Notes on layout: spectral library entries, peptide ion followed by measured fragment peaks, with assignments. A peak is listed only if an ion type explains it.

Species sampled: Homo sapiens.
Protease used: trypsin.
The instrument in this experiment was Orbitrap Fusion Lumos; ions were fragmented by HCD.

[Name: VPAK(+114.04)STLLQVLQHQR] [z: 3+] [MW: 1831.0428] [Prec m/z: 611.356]
       mz abundance       Ion
=============================
  390.727       235      y6++
  440.236       299        y3
  526.813       181      b9++
  568.295       392        y4
  578.333       999    y14+++
  681.380       759        y5
  780.444       723        y6
  782.946       194     y12++
  811.471       275        b7
  866.991       421     y14++
  908.509       504        y7
 1021.589       197        y8
 1052.607       175        b9
 1134.637       163   b10-NH3
$$$$
Est. probability: 99%

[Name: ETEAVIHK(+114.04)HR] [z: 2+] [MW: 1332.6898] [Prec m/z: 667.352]
       mz abundance       Ion
=============================
  175.118       417        y1
  431.176       434        b4
  554.314       863        y3
  658.348       735 prec-H2O++
  658.849       999 prec-NH3++
  691.378       926        y4
  804.467       993        y5
$$$$
Est. probability: 99%